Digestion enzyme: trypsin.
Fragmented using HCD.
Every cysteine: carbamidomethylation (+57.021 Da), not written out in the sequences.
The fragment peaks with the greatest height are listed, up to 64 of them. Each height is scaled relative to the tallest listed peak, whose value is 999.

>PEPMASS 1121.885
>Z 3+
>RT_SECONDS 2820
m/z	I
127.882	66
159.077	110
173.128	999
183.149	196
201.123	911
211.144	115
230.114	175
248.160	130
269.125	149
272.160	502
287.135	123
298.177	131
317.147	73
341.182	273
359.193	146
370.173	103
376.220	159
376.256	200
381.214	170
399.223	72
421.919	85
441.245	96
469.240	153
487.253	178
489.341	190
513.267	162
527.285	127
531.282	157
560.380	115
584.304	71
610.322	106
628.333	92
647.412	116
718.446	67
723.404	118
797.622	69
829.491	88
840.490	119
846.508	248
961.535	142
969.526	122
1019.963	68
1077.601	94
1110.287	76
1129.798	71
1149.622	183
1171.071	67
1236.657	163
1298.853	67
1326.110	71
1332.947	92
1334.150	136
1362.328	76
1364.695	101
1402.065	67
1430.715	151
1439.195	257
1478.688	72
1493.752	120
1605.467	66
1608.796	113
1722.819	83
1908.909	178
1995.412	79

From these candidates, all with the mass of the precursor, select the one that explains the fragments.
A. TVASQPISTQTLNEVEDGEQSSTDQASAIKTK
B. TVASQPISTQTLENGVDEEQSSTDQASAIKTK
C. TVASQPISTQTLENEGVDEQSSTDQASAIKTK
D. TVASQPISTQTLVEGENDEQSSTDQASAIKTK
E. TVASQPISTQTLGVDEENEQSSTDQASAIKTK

Choice D, TVASQPISTQTLVEGENDEQSSTDQASAIKTK. Matches (b and y ions) = 19 for A, 19 for B, 20 for C, 22 for D and 19 for E.

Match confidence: near certain
What each peak is: 159.08 [AS internal], 173.13 [a2], 183.15 [PI-CO internal], 201.12 [b2], 211.14 [PI internal], 230.11 [TQ internal], 248.16 [y2], 269.13 [ASQ-H2O internal], 272.16 [b3], 287.14 [ASQ internal], 298.18 [PIS internal], 317.15 [STQ internal], 341.18 [b4-H2O], 359.19 [b4], 376.26 [y3], 399.22 [PIST internal], 469.24 [b5-H2O], 487.25 [b5], 489.34 [y4], 527.29 [PISTQ internal], 560.38 [y5], 584.30 [b6], 610.32 [y12-NH3++], 628.33 [PISTQT internal], 647.41 [y6], 718.45 [y7], 829.49 [y8-NH3], 846.51 [y8], 961.54 [y9], 1149.62 [y11], 1236.66 [y12], 1334.15 [y25++], 1364.70 [y13], 1430.72 [y27-NH3++], 1439.20 [y27++], 1493.75 [y14], 1608.80 [y15], 1722.82 [y16], 1908.91 [y18]